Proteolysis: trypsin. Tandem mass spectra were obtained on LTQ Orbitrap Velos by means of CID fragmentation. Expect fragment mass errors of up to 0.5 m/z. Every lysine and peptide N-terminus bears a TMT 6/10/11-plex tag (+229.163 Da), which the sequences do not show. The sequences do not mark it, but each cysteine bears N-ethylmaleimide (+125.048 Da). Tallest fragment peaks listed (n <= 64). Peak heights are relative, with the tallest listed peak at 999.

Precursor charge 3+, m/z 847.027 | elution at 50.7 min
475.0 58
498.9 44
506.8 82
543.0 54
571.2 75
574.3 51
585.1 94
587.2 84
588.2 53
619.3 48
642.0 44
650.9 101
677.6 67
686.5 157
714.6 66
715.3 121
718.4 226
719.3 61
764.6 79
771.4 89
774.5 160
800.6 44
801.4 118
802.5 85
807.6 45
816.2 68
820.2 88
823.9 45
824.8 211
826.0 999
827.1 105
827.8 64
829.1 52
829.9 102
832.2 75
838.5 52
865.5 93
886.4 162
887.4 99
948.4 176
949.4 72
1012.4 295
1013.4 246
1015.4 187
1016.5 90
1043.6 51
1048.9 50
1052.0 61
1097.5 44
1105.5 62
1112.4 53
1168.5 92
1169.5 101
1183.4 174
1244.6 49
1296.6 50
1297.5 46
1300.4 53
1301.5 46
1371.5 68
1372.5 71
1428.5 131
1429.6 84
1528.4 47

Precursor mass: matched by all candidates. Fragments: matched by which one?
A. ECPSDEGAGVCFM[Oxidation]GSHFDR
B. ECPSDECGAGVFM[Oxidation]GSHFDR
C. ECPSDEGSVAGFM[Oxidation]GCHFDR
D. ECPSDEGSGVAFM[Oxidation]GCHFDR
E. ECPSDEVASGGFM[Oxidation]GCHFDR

B; ECPSDECGAGVFM[Oxidation]GSHFDR. Matched b and y ions stand at 12 for A, 18 for B, 9 for C, 9 for D and 10 for E.

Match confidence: 0.99
Peaks accounted for: 574.3 [y4]; 718.4 [y6]; 865.5 [y7]; 1012.4 [y8]; 506.8 [y8(2+)]; 1168.5 [y10]; 585.1 [y10(2+)]; 1296.6 [y12]; 587.2 [b2]; 771.4 [b4]; 886.4 [b5]; 1015.4 [b6]; 1371.5 [b9]; 686.5 [b9(2+)]; 1428.5 [b10]; 1052.0 [b16(2+)]; 1183.4 [b18(2+)]; 719.3 [y6 isotope]; 887.4 [b5 isotope]; 1016.5 [b6 isotope]; 1297.5 [y12 isotope]; 1372.5 [b9 isotope]; 1429.6 [b10 isotope]